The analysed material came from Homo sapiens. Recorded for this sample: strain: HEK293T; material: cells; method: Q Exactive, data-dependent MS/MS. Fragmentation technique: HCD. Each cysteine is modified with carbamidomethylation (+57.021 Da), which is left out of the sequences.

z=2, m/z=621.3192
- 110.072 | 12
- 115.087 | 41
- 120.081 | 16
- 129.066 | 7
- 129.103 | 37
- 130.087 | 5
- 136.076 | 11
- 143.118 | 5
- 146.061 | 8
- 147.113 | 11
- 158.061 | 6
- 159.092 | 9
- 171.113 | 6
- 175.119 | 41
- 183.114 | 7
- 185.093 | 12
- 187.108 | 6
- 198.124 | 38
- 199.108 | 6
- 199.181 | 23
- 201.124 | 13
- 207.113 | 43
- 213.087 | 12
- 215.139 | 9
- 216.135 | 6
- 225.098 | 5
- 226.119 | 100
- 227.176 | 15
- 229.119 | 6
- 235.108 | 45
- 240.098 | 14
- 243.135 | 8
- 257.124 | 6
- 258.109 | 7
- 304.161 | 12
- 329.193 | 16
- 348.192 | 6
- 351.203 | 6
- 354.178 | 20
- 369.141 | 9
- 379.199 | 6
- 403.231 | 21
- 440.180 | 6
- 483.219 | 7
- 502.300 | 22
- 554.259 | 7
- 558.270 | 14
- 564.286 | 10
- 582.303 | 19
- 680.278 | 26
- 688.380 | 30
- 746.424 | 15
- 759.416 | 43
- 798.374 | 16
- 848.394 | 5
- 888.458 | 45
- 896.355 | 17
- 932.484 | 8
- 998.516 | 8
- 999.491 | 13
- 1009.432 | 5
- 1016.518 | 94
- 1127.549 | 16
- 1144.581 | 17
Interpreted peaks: 175.119 -> y1 +R, 304.161 -> y2 +E, 403.231 -> y3 +V, 502.300 -> y4 +V, 688.380 -> y5 +W, 759.416 -> y6 +A, 888.458 -> y7 +E, 1016.518 -> y8 +Q, 1144.581 -> y9 +Q, 226.119 -> b2 +PQ, 354.178 -> b3 +Q, 483.219 -> b4 +E, 554.259 -> b5 +A, 998.516 -> y8-H2O, 999.491 -> y8-NH3, 1127.549 -> y9-NH3, 198.124 -> a2, 201.124 -> int VE-CO, 229.119 -> int VE, 240.098 -> int QE-H2O, 257.124 -> int QQ, 258.109 -> int QE, 159.092 -> imm. W
Proposed peptide: PQQEAWVVER
Assignment confidence: 99%
Modified residues: none | Calculated monoisotopic mass: 1240.6200 Da | Mass error: +3.1 ppm | Cleavages seen: 9 of 9 | Observed mass: 1240.624 Da